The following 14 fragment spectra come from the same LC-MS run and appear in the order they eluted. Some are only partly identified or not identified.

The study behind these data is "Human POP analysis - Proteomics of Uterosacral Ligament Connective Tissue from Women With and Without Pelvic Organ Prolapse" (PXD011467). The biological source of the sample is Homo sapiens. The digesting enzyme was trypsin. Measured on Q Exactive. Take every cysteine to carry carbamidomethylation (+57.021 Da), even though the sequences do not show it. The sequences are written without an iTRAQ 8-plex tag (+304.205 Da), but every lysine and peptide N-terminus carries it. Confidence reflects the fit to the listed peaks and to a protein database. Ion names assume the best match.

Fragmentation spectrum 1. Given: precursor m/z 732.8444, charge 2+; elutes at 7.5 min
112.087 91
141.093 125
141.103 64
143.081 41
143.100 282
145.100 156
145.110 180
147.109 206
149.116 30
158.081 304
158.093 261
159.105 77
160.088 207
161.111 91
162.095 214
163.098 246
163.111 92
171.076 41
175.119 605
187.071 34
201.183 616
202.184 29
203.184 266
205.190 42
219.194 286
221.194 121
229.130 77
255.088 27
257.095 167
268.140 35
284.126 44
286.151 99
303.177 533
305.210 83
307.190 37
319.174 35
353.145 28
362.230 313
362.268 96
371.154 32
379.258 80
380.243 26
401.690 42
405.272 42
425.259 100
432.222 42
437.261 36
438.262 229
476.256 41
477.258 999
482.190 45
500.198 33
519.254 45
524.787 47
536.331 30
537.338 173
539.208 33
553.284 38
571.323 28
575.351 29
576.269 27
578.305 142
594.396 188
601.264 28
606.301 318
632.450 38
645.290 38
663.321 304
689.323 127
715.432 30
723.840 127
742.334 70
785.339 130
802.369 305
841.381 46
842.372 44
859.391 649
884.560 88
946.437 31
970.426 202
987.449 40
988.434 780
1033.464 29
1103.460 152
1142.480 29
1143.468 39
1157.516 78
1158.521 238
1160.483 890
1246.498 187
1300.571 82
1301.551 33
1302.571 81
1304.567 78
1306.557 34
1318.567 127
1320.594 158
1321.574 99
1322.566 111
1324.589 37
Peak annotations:
- imm(R-NH3), 112.09
- internal GP(ox)-CO, 143.08
- y1-NH3+, 158.09
- internal GP(ox), 171.08
- y1+, 175.12
- internal EG, 187.07
- y2-NH3+, 229.13
- internal GP(ox)P(ox), 284.13
- y3-NH3+, 286.15
- y3+, 303.18
- b1+, 362.23
- internal P(ox)P(ox)GS, 371.15
- y8++, 401.69
- y4+, 432.22
- b2+, 477.26
- internal P(ox)P(ox)GSE, 500.20
- y5+, 519.25
- y6+, 576.27
- a3+, 578.31
- b3+, 606.30
- b4+, 663.32
- y7+, 689.32
- precursor-H2O++, 723.84
- y8-NH3+, 785.34
- y8+, 802.37
- y9-H2O+, 841.38
- y9-NH3+, 842.37
- y9+, 859.39
- b7+, 946.44
- y10-H2O+, 970.43
- y10+, 988.43
- b8+, 1033.46
- y11+, 1103.46
Proposed peptides: {"GDEGP(ox)P(ox)GSEGAR": "probable"}

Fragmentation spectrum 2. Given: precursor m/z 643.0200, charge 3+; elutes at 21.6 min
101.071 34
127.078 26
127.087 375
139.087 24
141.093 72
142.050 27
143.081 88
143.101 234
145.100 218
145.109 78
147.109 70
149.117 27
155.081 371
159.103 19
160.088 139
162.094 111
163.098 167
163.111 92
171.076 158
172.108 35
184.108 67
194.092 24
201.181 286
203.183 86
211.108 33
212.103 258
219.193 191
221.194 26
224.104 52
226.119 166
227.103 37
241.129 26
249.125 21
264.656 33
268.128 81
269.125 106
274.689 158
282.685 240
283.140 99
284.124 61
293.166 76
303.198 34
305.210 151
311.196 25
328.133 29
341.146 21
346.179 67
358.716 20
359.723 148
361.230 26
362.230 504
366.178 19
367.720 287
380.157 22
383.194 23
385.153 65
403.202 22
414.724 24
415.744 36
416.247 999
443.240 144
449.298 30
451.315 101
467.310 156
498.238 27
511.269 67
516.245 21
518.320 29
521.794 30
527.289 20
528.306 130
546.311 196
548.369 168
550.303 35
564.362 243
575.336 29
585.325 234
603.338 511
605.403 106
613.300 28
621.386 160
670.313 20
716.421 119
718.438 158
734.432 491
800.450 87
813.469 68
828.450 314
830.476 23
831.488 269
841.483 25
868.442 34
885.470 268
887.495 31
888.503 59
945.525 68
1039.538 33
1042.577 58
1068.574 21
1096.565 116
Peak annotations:
- imm(Q), 101.07
- internal GP-CO, 127.09
- internal P(ox)G-CO, 143.08
- internal GP, 155.08
- internal P(ox)G, 171.08
- internal PP(ox), 211.11
- internal GPG, 212.10
- internal PQ, 226.12
- internal GPP(ox), 268.13
- internal GPGG, 269.13
- y2++, 282.69
- internal GPQ, 283.14
- internal P(ox)GP(ox), 284.12
- whole tag, 305.21
- y3++, 311.20
- b1+, 362.23
- y4++, 367.72
- y5++, 416.25
- y1+, 451.32
- a3+, 518.32
- y8++, 521.79
- b3-H2O+, 528.31
- b3+, 546.31
- y9++, 550.30
- y2+, 564.36
- b4-H2O+, 585.33
- b4+, 603.34
- y3+, 621.39
- y4-H2O+, 716.42
- y4+, 734.43
- a6+, 800.45
- b6+, 828.45
- y5+, 831.49
- b7-NH3+, 868.44
- b7+, 885.47
- y6+, 888.50
- y7+, 945.53
- b9+, 1039.54
- y8+, 1042.58
- a10+, 1068.57
- b10+, 1096.57
Proposed peptides: {"GPSGPQGPGGPP(ox)GP(ox)K": "likely"}

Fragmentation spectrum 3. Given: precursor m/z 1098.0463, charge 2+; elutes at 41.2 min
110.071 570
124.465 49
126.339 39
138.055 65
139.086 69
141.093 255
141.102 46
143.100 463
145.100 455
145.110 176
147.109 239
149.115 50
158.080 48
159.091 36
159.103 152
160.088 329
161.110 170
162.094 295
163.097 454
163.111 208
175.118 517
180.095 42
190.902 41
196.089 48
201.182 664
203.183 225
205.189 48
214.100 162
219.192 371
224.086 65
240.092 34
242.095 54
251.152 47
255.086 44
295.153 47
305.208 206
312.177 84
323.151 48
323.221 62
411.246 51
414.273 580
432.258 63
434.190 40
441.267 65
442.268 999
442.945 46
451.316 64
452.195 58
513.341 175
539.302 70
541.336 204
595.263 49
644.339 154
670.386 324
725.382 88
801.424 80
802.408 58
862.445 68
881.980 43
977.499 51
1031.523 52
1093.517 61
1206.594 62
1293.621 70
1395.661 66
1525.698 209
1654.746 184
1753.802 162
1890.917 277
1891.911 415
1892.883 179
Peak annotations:
- imm(H), 110.07
- imm(W), 159.09
- y1+, 175.12
- y2-NH3+, 295.15
- y2+, 312.18
- y3+, 411.25
- a1+, 414.27
- b1+, 442.27
- a2+, 513.34
- y4+, 539.30
- b2+, 541.34
- b3+, 670.39
- y5+, 725.38
- b4+, 801.42
- y6+, 862.45
- y8+, 1093.52
- y9+, 1206.59
- y10+, 1293.62
- y12+, 1525.70
- y13+, 1654.75
- y14+, 1753.80
Proposed peptides: {"HVEMTSLCAHWQVHR": "confident"}

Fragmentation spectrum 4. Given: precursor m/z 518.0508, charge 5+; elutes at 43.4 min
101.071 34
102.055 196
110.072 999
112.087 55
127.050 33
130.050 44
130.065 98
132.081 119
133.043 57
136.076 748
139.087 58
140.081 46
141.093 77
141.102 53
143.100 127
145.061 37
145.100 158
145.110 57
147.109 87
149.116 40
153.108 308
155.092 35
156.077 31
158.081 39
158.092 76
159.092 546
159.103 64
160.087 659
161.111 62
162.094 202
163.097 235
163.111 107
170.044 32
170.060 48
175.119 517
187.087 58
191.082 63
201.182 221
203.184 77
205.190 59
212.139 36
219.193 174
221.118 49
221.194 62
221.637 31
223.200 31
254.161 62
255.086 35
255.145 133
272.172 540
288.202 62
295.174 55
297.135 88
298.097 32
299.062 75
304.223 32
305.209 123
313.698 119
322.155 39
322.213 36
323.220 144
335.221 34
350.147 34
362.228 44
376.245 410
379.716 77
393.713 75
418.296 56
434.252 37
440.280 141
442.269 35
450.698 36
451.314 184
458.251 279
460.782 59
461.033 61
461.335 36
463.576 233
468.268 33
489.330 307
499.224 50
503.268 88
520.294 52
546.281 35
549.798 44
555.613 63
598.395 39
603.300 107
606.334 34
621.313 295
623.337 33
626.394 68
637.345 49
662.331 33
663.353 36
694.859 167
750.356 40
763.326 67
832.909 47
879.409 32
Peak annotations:
- imm(E), 102.06
- imm(H), 110.07
- imm(R-NH3), 112.09
- imm(C(cam)), 133.04
- imm(Y), 136.08
- y1-NH3+, 158.09
- imm(W), 159.09
- y1+, 175.12
- y3-NH3++, 221.12
- y2-H2O+, 254.16
- y2-NH3+, 255.15
- y2+, 272.17
- internal HC, 298.10
- b3++, 313.70
- internal YW-CO, 322.16
- internal YW, 350.15
- b1+, 376.25
- b4++, 393.71
- y3+, 458.25
- a2+, 461.34
- b9+++, 463.58
- b2+, 489.33
- b6++, 520.29
- b11+++, 555.61
- a3+, 598.40
- y4-H2O+, 603.30
- y4+, 621.31
- b3+, 626.39
- b8++, 637.35
- b9++, 694.86
- y5+, 750.36
- b11++, 832.91
Proposed peptides: {"AIHCPRPHDFEN(deam)GEYWPR": "possible", "AIHCPRPHDFENGEYWPR with an M+1 precursor": "unlikely"}

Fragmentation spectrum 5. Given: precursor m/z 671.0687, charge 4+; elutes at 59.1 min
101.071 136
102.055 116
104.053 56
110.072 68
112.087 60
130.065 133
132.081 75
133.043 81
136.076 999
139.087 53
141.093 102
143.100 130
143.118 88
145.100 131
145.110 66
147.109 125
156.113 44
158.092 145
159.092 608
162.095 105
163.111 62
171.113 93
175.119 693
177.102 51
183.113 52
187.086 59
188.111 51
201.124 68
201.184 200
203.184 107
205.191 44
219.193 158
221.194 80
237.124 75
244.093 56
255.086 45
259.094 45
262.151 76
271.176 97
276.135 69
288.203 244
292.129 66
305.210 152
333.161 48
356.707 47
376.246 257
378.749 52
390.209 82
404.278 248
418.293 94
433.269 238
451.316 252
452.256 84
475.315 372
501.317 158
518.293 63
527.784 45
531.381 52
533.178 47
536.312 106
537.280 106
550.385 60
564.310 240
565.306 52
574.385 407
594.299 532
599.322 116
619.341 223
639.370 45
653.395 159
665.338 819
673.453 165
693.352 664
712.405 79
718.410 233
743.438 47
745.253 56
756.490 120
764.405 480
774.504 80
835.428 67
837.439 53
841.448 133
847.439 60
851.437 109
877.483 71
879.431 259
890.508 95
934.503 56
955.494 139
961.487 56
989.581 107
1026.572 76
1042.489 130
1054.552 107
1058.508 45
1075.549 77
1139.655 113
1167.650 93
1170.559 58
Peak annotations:
- imm(Q), 101.07
- imm(E), 102.06
- imm(M), 104.05
- imm(R-NH3), 112.09
- imm(C(cam)), 133.04
- imm(Y), 136.08
- internal GL-CO, 143.12
- y1-NH3+, 158.09
- imm(W), 159.09
- internal GL, 171.11
- y1+, 175.12
- y2+, 262.15
- internal FQ, 276.14
- internal YQ, 292.13
- whole tag, 305.21
- b1+, 376.25
- y3+, 390.21
- b2+, 433.27
- a3+, 536.31
- y4+, 537.28
- b3+, 564.31
- y5+, 594.30
- y6+, 665.34
- b4+, 693.35
- y7+, 764.41
- a5+, 851.44
- y8+, 877.48
- b5+, 879.43
- y9+, 934.50
- b6+, 1042.49
- b7+, 1170.56
Proposed peptides: {"AGMEWYQTCSNNGLVAGFQSR with an M+1 precursor": "probable", "AGMEWYQTCSNN(deam)GLVAGFQSR": "unlikely"}

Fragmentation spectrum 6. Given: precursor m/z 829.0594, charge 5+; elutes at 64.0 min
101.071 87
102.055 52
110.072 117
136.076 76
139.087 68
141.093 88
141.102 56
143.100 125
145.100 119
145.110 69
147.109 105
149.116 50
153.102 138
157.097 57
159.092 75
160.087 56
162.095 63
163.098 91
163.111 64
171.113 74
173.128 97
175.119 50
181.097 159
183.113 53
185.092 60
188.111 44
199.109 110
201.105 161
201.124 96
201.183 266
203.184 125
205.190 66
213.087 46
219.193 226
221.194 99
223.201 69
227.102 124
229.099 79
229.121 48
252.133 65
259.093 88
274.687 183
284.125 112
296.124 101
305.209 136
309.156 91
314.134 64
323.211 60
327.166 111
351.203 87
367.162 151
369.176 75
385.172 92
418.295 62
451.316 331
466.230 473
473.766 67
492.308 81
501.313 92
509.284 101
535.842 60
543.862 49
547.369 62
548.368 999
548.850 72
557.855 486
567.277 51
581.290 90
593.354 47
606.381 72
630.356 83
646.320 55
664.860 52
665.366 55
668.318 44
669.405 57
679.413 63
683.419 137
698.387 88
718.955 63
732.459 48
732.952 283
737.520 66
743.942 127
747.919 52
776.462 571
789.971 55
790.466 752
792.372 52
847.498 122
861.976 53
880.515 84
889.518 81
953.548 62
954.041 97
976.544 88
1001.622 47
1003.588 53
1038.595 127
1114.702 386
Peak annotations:
- imm(Q), 101.07
- imm(E), 102.06
- imm(Y), 136.08
- internal GV, 157.10
- internal PT-CO, 171.11
- internal SL-CO, 173.13
- internal PT-H2O, 181.10
- internal SL-H2O, 183.11
- internal SP, 185.09
- internal PT, 199.11
- internal PM-CO, 201.11
- internal SL, 201.12
- internal DP, 213.09
- internal PE, 227.10
- internal PM, 229.10
- internal PPG, 252.13
- y2++, 274.69
- internal PEG, 284.13
- internal DPT-H2O, 296.12
- whole tag, 305.21
- internal PTQ-H2O, 309.16
- internal DPT, 314.13
- internal PTQ, 327.17
- internal PPGV, 351.20
- internal PGVD, 369.18
- internal PEGT, 385.17
- y1+, 451.32
- internal PPGVD, 466.23
- b3-H2O++, 492.31
- b3++, 501.31
- y2+, 548.37
- b4-H2O++, 548.85
- b4++, 557.86
- internal PGVDPT, 567.28
- b5++, 606.38
- y3+, 679.41
- b7++, 683.42
- b8++, 732.95
- y4+, 776.46
- b9++, 790.47
- y5+, 847.50
- b11-H2O++, 880.52
- b11++, 889.52
- b12++, 953.55
- b12++ M+1, 954.04
- y6+, 976.54
- b3+, 1001.62
- b4+, 1114.70
Proposed peptides: {"KYTLPPGVDPTQVSSSLSPEGTLTVEAPMPK with an M+2 precursor": "probable"}

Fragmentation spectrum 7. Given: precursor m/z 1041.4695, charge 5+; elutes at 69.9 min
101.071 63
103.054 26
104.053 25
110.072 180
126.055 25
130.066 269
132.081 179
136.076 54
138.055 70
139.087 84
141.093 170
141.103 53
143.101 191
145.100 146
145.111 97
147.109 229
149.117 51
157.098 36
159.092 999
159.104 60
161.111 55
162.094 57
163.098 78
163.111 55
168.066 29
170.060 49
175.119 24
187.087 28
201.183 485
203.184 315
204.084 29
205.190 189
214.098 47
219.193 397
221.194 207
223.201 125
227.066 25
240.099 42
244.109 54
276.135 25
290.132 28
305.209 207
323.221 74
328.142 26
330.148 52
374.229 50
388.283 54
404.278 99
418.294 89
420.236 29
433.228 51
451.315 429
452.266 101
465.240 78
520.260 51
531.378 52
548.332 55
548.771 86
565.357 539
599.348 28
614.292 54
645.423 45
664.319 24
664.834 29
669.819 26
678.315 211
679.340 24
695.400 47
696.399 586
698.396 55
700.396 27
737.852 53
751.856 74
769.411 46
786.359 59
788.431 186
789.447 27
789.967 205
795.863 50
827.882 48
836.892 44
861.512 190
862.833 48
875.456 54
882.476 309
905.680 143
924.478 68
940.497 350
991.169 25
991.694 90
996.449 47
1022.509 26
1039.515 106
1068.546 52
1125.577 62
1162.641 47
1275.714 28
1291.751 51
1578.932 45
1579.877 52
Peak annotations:
- imm(Q), 101.07
- imm(M), 104.05
- imm(H), 110.07
- imm(W), 159.09
- whole tag, 305.21
- y4-NH3++, 433.23
- y1+, 451.32
- b6++, 520.26
- y2-NH3+, 548.33
- b7++, 548.77
- y2+, 565.36
- b2+, 599.35
- b8++, 614.29
- b9++, 678.32
- internal DKF, 695.40
- y3+, 696.40
- b3+, 700.40
- b10++, 751.86
- b4-H2O+, 769.41
- b11-H2O++, 786.36
- b12-H2O++, 836.89
- y4+, 882.48
- b5+, 924.48
- b14++, 996.45
- b6+, 1039.52
- y5+, 1068.55
- y6+, 1125.58
Proposed peptides: {"FFTSHN(deam)GMQFSTWDNDNDKFEGNCAEQDGSGWWMNK with an M+2 precursor": "probable"}

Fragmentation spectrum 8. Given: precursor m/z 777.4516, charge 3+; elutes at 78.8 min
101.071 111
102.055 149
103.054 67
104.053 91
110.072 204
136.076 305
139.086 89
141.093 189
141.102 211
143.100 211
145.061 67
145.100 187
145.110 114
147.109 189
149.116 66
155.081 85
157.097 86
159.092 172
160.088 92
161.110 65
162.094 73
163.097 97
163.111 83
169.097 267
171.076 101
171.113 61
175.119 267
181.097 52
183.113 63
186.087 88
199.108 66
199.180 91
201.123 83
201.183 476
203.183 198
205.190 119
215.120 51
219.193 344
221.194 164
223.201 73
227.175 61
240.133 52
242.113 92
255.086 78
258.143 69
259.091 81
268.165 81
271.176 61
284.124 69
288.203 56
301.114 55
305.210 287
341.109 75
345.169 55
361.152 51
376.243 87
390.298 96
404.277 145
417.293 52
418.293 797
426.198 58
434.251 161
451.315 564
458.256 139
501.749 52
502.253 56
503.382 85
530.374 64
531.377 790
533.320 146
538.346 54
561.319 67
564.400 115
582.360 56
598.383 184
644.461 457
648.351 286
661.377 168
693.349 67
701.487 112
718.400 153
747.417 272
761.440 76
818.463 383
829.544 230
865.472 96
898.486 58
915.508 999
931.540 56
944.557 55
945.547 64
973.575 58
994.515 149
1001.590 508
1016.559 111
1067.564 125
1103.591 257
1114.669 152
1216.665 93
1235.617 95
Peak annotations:
- imm(Q), 101.07
- internal PA-CO, 141.10
- internal PA, 169.10
- internal IG, 171.11
- y1+, 175.12
- internal TP-H2O, 181.10
- internal LS-H2O, 183.11
- internal GQ, 186.09
- internal TP, 199.11
- internal II-CO, 199.18
- internal LS, 201.12
- internal II, 227.18
- internal AVS-H2O, 240.13
- internal AVS, 258.14
- internal PAV, 268.17
- y2-NH3+, 271.18
- y2+, 288.20
- internal GQN(deam), 301.11
- whole tag, 305.21
- internal SCI, 361.15
- a1+, 390.30
- b1+, 418.29
- y8++, 458.26
- a2+, 503.38
- b2+, 531.38
- y4+, 561.32
- b3+, 644.46
- y5+, 648.35
- b4+, 701.49
- y6+, 747.42
- y7+, 818.46
- b5+, 829.54
- y8-NH3+, 898.49
- y8+, 915.51
- b6+, 944.56
- b7+, 1001.59
- y9+, 1016.56
- y10+, 1103.59
- b8+, 1114.67
- y11+, 1216.67
Proposed peptides: {"LIIGQN(deam)GILSTPAVSCIIR": "confident"}

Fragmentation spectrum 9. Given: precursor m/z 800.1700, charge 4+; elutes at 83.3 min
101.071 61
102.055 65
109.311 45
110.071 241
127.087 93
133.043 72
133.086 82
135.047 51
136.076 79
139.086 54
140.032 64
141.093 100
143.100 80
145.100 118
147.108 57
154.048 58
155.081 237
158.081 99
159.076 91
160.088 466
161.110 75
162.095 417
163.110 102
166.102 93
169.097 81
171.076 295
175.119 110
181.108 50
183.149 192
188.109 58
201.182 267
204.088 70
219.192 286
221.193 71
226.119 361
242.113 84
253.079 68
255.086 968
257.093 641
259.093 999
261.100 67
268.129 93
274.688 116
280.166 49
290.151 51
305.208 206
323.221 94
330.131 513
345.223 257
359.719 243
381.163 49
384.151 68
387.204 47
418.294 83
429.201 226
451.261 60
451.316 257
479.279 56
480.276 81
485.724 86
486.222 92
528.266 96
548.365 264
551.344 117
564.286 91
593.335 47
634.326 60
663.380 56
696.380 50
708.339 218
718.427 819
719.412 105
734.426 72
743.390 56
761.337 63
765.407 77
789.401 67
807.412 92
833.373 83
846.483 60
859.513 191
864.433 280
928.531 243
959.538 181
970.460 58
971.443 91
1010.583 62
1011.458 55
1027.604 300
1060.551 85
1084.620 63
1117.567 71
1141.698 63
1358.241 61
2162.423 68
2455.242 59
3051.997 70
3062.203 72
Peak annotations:
- y2++, 274.69
- whole tag, 305.21
- y4++, 359.72
- y1+, 451.32
- y7++, 480.28
- y2+, 548.37
- b3+, 564.29
- b5+, 708.34
- y4+, 718.43
- b6-H2O+, 789.40
- b6+, 807.41
- y6+, 846.48
- b7+, 864.43
- y7+, 959.54
- b9+, 1060.55
- b10+, 1117.57
Proposed peptides: {"GSDGSVGPVGPAGPIGSAGPP(ox)GFP(ox)GAP(ox)GPK": "unlikely"}

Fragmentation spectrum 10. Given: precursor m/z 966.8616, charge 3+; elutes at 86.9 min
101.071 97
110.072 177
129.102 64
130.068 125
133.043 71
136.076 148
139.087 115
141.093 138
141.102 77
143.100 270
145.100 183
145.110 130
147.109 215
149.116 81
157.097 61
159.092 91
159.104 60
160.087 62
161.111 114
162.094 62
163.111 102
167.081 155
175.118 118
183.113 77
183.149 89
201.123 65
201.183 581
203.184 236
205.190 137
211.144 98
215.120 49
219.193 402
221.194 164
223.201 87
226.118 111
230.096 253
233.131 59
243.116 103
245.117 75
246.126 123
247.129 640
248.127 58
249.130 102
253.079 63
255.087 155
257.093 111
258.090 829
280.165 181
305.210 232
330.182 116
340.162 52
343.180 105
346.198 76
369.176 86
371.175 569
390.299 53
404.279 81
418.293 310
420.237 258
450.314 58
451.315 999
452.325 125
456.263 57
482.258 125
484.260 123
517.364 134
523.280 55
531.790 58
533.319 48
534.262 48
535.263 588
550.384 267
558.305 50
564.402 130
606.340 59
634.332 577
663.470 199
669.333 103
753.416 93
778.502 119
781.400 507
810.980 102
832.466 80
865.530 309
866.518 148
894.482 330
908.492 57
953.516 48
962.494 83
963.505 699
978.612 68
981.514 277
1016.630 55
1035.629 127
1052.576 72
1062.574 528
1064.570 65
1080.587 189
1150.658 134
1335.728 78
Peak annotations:
- imm(Q), 101.07
- imm(C(cam)), 133.04
- whole tag, 305.21
- internal PCI, 371.18
- b1+, 420.24
- y1+, 451.32
- b2+, 535.26
- y2+, 550.38
- a3+, 606.34
- b3+, 634.33
- y3+, 663.47
- internal PCILGQ, 669.33
- b4+, 781.40
- y5+, 865.53
- b5+, 894.48
- a6+, 953.52
- b6-H2O+, 963.51
- y6+, 978.61
- b6+, 981.51
- y7+, 1035.63
- b7-H2O+, 1062.57
- b7+, 1080.59
- y8+, 1150.66
- y10+, 1335.73
Proposed peptides: {"DDVFLSVPCILGQN(deam)GISDLVK": "probable"}

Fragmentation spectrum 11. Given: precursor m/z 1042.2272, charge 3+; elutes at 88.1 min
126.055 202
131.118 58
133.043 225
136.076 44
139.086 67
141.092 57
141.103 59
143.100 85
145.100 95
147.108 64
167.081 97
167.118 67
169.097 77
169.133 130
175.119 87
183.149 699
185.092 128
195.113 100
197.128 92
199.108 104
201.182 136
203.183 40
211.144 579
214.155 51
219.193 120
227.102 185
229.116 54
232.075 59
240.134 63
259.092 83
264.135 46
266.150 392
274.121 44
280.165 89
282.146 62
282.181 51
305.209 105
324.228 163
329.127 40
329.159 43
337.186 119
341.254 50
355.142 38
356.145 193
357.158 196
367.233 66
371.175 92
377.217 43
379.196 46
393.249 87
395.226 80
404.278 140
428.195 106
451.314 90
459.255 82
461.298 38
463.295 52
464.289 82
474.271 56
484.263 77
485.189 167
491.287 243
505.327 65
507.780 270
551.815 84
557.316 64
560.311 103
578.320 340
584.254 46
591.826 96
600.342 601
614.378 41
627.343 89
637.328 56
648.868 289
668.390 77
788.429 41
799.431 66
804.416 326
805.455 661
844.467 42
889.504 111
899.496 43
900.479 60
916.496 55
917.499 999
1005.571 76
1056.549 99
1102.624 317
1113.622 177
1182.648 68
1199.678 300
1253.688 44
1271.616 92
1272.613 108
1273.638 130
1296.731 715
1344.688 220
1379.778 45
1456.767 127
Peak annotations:
- imm(C(cam)), 133.04
- internal AP-CO, 141.10
- internal SP-H2O, 167.08
- internal PP-CO, 167.12
- internal AP, 169.10
- internal PV-CO, 169.13
- y1+, 175.12
- internal LP-CO, 183.15
- internal SP, 185.09
- internal PP, 195.11
- internal PV, 197.13
- internal PT, 199.11
- internal LP, 211.14
- internal PE, 227.10
- internal CA, 232.08
- internal PPS-H2O, 264.14
- internal IC, 274.12
- internal PPS, 282.15
- internal API, 282.18
- whole tag, 305.21
- internal PII, 324.23
- internal CAP, 329.13
- internal CPP, 355.14
- internal PVC, 357.16
- internal ICP, 371.18
- internal PPPS, 379.20
- internal PPSI, 395.23
- internal PVCA, 428.20
- a1+, 463.30
- b1+, 491.29
- y10++, 551.82
- b2-H2O+, 560.31
- b2+, 578.32
- y11-NH3++, 591.83
- y11++, 600.34
- y12++, 648.87
- y7-NH3+, 788.43
- b4+, 804.42
- y7+, 805.46
- a5+, 889.50
- b5-H2O+, 899.50
- b5+, 917.50
- y9+, 1005.57
- y10+, 1102.62
- b7+, 1113.62
- y11-NH3+, 1182.65
- y11+, 1199.68
- y12+, 1296.73
- b9+, 1344.69
- y13+, 1456.77
Proposed peptides: {"WSPELPVCAPIICPPPSIPTFATLR with an M+1 precursor": "confident"}

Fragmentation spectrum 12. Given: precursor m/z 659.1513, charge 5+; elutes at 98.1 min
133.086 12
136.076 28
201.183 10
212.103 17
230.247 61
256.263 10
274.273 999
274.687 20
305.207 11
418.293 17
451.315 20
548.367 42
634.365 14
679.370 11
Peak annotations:
- imm(Y), 136.08
- y2++, 274.69
- b1+, 418.29
- y1+, 451.32
- y2+, 548.37
- b3+, 679.37
Proposed peptides: {"ITCIYDPLGTISEEDLPN(deam)LFFPK": "unlikely", "ITCIYDPLGTISEEDLPNLFFPK with an M+1 precursor": "unlikely"}

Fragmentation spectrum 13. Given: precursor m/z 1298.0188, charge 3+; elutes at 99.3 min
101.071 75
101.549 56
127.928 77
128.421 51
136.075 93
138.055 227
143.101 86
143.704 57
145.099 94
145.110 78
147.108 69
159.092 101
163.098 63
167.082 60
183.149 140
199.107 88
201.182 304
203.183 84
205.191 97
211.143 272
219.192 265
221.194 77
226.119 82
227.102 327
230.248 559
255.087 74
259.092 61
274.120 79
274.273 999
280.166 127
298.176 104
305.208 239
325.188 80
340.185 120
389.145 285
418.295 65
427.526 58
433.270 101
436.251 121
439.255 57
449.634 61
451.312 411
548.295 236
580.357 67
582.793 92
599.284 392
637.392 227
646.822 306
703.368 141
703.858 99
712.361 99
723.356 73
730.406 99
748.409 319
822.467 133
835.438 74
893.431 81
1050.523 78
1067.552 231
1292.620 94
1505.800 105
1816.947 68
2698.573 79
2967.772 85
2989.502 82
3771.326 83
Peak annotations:
- imm(Q), 101.07
- imm(W), 159.09
- internal PLS-H2O, 280.17
- internal PLS, 298.18
- whole tag, 305.21
- internal IPE, 340.19
- internal SWD, 389.15
- b1+, 433.27
- internal PELV, 439.26
- y1+, 451.31
- b2+, 548.30
- y2+, 637.39
- internal PLSWDI, 712.36
- b4-H2O+, 730.41
- b4+, 748.41
- y4+, 822.47
- b5+, 835.44
- b7+, 1050.52
- y6+, 1067.55
- b9+, 1292.62
- y10+, 1505.80
Proposed peptides: {"QDSLSSQNQLGVLPLSWDIPELVNMGQWK with an M+1 precursor": "probable"}

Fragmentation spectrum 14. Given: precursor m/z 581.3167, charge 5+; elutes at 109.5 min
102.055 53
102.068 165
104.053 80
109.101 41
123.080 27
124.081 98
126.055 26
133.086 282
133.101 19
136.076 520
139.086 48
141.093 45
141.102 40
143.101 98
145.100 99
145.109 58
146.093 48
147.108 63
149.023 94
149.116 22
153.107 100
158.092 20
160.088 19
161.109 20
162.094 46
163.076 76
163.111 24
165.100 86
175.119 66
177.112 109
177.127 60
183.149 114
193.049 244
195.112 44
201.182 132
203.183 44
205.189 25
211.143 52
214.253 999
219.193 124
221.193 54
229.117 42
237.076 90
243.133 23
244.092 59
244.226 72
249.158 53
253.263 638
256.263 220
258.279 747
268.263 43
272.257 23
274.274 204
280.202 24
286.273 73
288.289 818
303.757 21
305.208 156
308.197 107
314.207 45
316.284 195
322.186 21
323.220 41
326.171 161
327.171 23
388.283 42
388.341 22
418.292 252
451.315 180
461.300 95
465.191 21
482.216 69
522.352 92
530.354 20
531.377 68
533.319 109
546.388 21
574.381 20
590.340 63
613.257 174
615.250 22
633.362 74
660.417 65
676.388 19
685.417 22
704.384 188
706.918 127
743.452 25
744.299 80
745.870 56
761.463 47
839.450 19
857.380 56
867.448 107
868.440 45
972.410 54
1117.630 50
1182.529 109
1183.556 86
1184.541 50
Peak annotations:
- imm(M), 104.05
- imm(Y), 136.08
- y1-NH3+, 158.09
- y1+, 175.12
- y2+, 322.19
- b1+, 418.29
- y3-NH3+, 465.19
- y3+, 482.22
- b2+, 533.32
- b3+, 590.34
- y4+, 613.26
- a4+, 676.39
- b4+, 704.38
- b7++, 706.92
- y5+, 744.30
- a5+, 839.45
- y6+, 857.38
- b5+, 867.45
- y7+, 972.41
- y9+, 1182.53
Proposed peptides: {"LDGNYLKPPIPLDLMMCFR with an M+1 precursor": "confident"}